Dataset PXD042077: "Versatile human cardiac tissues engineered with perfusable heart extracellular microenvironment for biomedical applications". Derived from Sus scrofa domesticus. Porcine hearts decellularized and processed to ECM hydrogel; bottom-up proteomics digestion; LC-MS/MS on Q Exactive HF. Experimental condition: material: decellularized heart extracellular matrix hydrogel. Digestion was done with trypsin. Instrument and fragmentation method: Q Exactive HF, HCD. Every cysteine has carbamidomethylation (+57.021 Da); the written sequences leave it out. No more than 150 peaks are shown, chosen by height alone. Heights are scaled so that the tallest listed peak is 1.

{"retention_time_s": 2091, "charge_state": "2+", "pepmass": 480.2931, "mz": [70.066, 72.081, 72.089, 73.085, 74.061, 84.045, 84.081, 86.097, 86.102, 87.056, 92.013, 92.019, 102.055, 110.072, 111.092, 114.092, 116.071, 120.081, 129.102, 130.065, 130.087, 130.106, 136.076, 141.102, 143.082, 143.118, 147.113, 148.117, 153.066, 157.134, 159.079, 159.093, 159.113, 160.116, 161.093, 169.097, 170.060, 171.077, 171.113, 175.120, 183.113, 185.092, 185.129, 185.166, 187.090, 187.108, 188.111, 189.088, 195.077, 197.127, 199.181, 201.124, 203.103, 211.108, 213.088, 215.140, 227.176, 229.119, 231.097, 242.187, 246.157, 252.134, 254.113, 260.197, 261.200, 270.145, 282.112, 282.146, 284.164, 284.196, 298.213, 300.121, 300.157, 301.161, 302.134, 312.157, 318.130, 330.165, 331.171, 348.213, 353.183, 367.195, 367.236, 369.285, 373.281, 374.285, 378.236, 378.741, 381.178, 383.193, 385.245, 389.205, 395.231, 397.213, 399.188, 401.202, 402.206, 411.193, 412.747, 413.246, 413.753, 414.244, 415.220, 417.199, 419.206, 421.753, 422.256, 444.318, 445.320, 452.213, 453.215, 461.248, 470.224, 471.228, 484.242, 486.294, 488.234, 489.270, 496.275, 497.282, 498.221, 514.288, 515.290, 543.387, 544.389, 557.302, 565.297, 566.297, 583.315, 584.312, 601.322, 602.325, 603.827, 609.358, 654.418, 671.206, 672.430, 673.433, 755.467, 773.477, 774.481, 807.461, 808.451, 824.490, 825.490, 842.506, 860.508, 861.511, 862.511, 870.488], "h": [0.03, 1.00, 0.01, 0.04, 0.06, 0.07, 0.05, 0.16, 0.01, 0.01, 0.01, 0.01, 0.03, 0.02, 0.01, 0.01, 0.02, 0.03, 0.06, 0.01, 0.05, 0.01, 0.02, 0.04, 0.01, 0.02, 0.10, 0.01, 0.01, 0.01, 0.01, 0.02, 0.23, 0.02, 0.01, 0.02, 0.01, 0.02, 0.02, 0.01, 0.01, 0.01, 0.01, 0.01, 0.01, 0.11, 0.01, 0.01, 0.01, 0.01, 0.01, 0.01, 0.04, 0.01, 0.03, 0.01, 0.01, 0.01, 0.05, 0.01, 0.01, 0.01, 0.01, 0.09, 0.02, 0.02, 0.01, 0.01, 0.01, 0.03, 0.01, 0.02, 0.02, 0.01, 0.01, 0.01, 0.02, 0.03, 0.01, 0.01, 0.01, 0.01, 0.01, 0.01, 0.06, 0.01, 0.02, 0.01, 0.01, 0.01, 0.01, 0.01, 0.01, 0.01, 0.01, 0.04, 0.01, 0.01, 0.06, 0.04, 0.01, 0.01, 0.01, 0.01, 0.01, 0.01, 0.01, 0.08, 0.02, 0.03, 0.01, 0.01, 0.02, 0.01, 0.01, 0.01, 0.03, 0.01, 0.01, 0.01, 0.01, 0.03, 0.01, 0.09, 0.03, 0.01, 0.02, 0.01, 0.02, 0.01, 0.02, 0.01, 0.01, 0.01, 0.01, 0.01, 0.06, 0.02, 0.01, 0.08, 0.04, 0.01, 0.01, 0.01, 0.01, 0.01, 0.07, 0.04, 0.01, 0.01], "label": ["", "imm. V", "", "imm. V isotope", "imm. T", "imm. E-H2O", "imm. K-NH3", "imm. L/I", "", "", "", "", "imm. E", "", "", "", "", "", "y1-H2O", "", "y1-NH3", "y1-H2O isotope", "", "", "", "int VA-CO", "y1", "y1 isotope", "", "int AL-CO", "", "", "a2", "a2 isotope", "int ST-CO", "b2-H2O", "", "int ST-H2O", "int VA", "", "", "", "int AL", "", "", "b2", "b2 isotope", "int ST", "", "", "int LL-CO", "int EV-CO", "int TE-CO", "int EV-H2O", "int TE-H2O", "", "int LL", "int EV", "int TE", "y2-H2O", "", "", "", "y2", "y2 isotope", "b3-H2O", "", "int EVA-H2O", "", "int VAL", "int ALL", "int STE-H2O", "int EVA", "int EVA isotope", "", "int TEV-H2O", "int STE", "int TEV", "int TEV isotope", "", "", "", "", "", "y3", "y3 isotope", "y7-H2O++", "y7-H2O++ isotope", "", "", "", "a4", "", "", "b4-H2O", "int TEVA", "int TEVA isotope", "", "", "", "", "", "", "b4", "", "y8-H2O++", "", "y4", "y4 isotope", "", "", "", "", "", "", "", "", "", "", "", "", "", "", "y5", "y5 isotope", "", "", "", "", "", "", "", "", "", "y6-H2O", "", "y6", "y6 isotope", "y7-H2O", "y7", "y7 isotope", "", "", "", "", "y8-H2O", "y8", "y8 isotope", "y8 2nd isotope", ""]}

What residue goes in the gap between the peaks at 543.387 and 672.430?
That is a gap of 129.043, so it matches glutamate (E) (residue mass 129.043).

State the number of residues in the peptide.
Its length is 9 residues.

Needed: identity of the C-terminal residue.
K, that is, lysine.

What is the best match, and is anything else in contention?
VSTEVALLK (99%)

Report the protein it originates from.
Xin actin binding repeat containing 1 (XIRP1, A0A8D1GT57), residues 1550 to 1558; the same sequence is also encoded elsewhere (other genes: 1).